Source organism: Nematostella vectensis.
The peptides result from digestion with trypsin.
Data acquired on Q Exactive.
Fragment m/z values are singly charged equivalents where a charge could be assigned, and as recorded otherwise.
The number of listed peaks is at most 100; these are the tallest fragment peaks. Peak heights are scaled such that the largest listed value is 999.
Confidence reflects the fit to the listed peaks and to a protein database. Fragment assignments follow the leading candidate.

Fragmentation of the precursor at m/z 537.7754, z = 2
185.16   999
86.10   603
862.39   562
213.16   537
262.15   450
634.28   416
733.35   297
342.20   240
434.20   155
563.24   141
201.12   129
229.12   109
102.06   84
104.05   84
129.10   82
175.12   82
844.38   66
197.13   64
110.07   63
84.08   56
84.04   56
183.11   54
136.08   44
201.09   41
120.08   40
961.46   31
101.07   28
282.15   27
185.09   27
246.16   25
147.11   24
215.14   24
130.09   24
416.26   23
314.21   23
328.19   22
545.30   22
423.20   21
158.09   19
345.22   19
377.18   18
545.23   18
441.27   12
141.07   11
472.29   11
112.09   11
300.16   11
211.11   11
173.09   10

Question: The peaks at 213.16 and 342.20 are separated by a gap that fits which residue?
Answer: The residue mass of glutamate (E) is 129.04, which matches the gap of 129.04.

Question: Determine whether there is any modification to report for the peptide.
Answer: No, none.

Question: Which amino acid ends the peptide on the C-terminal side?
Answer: R, arginine.

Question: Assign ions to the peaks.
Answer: y1+ at 175.12, y2+ at 262.15, y3+ at 377.18, y4+ at 434.20, y5+ at 563.24, y6+ at 634.28, y7+ at 733.35, y8+ at 862.39, y9+ at 961.46, b2+ at 213.16, b3+ at 342.20, b4+ at 441.27, y1-NH3+ at 158.09, y5-H2O+ at 545.23, y8-H2O+ at 844.38, a2+ at 185.16, a3+ at 314.21, int AE-CO at 173.09, int AE at 201.09, int VE-CO at 201.12, int VE-H2O at 211.11, int VE at 229.12, int EVA-H2O at 282.15, int EVA at 300.16, int VEV at 328.19, imm E-H2O at 84.04, imm L/I at 86.10, imm E at 102.06, imm R-NH3 at 112.09

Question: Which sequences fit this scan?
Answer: LVEVAEGDSR
Confidence in the match: confident
Next best: none

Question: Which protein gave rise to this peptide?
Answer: 14-3-3 domain-containing protein (NEMVEDRAFT_v1g165473, A7S252), residues 138 to 147.

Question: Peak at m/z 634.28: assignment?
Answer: The identity of the m/z 634.28 peak is y6+: the last 6 residues (AEGDSR), charge 1+.

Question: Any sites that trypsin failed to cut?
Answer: No site was missed.